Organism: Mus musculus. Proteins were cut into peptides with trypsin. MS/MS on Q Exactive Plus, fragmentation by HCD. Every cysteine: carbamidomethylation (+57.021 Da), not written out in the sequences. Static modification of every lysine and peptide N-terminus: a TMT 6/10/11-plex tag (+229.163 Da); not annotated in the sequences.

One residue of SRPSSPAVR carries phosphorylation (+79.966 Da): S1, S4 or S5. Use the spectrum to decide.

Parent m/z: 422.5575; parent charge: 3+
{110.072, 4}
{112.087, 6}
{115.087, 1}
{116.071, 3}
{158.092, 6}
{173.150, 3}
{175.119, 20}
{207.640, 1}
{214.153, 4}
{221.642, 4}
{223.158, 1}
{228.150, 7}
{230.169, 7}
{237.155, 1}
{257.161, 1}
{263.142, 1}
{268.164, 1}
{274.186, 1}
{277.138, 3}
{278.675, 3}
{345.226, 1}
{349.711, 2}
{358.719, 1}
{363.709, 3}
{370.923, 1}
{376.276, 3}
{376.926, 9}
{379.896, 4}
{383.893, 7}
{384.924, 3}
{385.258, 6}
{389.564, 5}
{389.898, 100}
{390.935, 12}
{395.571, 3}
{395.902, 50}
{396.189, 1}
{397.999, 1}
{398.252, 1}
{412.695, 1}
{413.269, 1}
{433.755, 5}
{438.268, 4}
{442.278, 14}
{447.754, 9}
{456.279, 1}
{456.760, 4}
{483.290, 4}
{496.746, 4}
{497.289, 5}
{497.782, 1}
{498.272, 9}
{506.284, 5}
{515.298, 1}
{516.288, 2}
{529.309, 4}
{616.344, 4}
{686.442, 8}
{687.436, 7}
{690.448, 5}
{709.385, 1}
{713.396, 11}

The modification is placed on S1, which gives S(+79.97)RPSSPAVR. Agreement with b(2)(2+) at 277.138, y(6) at 616.344 and y(7) at 713.396 is found for S1 but not for S4. A modification at S1 accounts for y(5) at 529.309, y(6) at 616.344 and y(7) at 713.396, whereas one at S5 does not.

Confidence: 0.98
Peak labels: 112.09 = immonium R-NH3, 158.09 = y(1)-NH3, 175.12 = y(1), 221.64 = y(4)(2+), 228.15 = b(2)-H3PO4(2+), 230.17 = intact tag, 257.16 = y(2)-NH3, 268.16 = internal PAV, 274.19 = y(2), 277.14 = b(2)(2+), 345.23 = y(3), 363.71 = b(5)-H3PO4(2+), 389.90 = p-H3PO4(3+), 412.70 = b(5)(2+), 442.28 = y(4), 447.75 = b(7)-H3PO4(2+), 496.75 = b(7)(2+), 497.29 = b(8)-H3PO4(2+), 529.31 = y(5), 616.34 = y(6), 713.40 = y(7)